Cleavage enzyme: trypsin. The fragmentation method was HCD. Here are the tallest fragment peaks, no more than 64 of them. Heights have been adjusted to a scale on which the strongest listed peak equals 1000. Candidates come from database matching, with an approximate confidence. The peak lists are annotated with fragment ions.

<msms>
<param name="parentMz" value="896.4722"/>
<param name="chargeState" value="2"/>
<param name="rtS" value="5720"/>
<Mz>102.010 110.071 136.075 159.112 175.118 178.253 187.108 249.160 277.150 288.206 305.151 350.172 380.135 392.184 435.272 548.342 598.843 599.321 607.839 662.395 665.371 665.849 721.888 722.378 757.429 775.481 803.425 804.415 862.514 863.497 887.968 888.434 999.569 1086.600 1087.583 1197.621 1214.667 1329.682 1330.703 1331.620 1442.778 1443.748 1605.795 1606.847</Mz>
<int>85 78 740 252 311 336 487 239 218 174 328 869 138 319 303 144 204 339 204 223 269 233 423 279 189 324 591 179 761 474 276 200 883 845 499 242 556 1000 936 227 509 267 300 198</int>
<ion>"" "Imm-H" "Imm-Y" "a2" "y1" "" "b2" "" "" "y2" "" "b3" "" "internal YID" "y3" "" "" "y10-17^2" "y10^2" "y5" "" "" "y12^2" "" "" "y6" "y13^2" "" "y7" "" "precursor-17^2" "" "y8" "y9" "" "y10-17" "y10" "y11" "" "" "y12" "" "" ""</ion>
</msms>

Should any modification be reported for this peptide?
None to report.

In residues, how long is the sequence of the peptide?
The peptide has 15 residues.

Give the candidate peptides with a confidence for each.
1. SVYIDQSHSLNLFLR (99%)